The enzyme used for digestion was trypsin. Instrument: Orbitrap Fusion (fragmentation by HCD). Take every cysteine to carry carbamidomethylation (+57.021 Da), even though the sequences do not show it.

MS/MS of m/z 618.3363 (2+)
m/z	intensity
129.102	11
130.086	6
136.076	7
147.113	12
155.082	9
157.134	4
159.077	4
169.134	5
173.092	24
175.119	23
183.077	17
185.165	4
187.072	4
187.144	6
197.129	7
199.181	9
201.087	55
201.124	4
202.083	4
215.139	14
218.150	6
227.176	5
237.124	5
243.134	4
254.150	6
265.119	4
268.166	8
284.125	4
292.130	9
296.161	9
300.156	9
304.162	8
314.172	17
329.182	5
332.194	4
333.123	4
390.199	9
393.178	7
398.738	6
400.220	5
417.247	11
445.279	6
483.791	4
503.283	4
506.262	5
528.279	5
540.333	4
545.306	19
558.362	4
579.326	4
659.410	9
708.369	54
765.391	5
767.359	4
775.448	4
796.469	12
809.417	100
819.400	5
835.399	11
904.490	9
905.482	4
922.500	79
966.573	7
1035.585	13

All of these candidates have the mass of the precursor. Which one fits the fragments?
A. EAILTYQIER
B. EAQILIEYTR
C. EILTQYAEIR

The answer is A, EAILTYQIER. Matching the b and y ions to the spectrum gives 10 for A, 3 for B and 4 for C.

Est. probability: 0.99
Peak identities:
y1 175.119
y2 304.162
y3 417.247
y4 545.306
y5 708.369
y6 809.417
y7 922.500
y8 1035.585
b2 201.087
b3 314.172
y3-NH3 400.220
y4-NH3 528.279
y7-H2O 904.490
y7-NH3 905.482
b2-H2O 183.077
b3-H2O 296.161
a2 173.092
int(LT-CO) 187.144
int(LT-H2O) 197.129
int(IL-CO) 199.181
int(LT) 215.139
int(IL) 227.176
int(TY-CO) 237.124
int(IE) 243.134
int(TY) 265.119
int(YQ) 292.130
int(TYQ) 393.178
int(LTYQ) 506.262
Y immonium 136.076
Likely co-fragmented peptide: ADLVSNMINEK (2+), giving y1 147.113, b2 187.072, b3 300.156, y3 390.199, y4 503.283, y7 835.399